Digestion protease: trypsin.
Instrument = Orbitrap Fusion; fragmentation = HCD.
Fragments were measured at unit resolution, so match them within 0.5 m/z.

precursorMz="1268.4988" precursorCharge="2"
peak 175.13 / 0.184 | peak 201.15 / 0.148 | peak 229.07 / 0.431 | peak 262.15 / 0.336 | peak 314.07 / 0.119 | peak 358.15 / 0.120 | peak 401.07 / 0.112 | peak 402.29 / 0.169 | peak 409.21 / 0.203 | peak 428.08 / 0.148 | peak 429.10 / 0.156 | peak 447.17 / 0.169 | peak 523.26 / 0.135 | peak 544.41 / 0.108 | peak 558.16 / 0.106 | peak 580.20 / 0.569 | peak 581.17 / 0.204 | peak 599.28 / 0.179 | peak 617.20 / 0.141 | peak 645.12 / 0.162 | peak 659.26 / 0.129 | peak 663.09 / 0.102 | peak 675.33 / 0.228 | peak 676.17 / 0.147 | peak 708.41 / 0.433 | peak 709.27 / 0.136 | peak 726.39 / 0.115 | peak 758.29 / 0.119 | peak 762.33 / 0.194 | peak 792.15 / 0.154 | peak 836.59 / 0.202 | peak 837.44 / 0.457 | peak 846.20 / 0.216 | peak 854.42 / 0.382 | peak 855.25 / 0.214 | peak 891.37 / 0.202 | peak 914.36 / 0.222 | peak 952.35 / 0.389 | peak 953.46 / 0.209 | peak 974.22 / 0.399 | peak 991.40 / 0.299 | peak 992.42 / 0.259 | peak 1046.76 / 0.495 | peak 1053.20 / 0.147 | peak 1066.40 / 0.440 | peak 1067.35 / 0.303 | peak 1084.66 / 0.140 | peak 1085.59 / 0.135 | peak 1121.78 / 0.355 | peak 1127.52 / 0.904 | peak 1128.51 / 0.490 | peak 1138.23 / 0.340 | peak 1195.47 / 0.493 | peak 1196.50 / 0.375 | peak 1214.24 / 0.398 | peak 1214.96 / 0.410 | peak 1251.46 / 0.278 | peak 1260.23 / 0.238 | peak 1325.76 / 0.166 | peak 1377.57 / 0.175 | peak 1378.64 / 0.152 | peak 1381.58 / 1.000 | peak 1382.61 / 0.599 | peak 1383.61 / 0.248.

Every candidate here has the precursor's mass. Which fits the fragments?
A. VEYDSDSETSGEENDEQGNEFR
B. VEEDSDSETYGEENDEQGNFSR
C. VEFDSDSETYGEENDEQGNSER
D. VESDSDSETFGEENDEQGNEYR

B
The number of matched b and y ions is 4 for A, 18 for B, 2 for C and 6 for D.

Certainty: confident
Explained peaks: y1 = 175.13; a2 = 201.15; b2 = 229.07; y2 = 262.15; b3 = 358.15; y3 = 409.21; y4 = 523.26; y5 = 580.20; y5 isotope = 581.17; b6 = 675.33; y6 = 708.41; y6 isotope = 709.27; b7 = 762.33; y7 = 837.44; b8 = 891.37; y8 = 952.35; y8 isotope = 953.46; y9 = 1066.40; y9 isotope = 1067.35; y10 = 1195.47; y10 isotope = 1196.50; y12 = 1381.58; y12 isotope = 1382.61